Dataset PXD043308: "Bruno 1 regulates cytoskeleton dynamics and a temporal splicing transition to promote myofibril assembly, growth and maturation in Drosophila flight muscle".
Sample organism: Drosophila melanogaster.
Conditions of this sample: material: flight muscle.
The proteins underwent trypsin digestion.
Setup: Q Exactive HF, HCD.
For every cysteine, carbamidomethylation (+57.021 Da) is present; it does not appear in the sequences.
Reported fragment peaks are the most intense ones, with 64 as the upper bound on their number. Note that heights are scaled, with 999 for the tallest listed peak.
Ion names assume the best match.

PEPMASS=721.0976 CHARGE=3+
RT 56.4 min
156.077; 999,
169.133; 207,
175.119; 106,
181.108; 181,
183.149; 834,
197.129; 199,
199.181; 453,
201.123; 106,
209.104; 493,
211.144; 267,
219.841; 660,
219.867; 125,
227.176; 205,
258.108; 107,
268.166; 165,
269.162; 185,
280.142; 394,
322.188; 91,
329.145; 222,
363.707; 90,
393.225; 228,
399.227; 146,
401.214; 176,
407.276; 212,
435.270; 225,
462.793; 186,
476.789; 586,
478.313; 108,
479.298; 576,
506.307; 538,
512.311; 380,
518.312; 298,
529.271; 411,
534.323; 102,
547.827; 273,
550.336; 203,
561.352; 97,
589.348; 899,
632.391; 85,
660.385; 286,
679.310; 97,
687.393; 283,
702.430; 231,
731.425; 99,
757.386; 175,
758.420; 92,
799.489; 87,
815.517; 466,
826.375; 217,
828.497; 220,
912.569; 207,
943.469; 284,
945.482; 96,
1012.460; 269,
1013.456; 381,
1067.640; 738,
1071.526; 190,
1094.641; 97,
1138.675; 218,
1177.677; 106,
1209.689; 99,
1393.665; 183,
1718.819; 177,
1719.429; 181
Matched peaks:
156.077,y1
169.133,int(PV-CO)
181.108,int(AH-CO)
183.149,int(PL-CO)
197.129,int(PV)
199.181,a2
209.104,int(AH)
211.144,int(PL)
227.176,b2
268.166,int(APV)
269.162,y2
280.142,int(AHA)
322.188,int(IAH)
393.225,int(IAHA)
407.276,a4
435.270,b4
476.789,b9 2+
478.313,a5
479.298,y4
506.307,b5
512.311,b10 2+
518.312,int(PVLHA)
534.323,y10 2+
547.827,b11 2+
550.336,y5
589.348,int(PVLHAA)
687.393,y6
702.430,b7
758.420,y7
815.517,b8
828.497,y16 2+
1067.640,y10
1094.641,b11
1138.675,y11
Peptide call: IIAHAPVLHAAPVLAHAPLLH - secure, 99%
PTMs: none; Calculated mass: 2160.2684 Da; Cleavages seen: 14 of 20; Protein: GEO11286p1 (CG7072, Q5U126); Taxon: Drosophila melanogaster; Order not fixed by the main ion series: A3-H4, P6-V7, P12-L14, P18-L19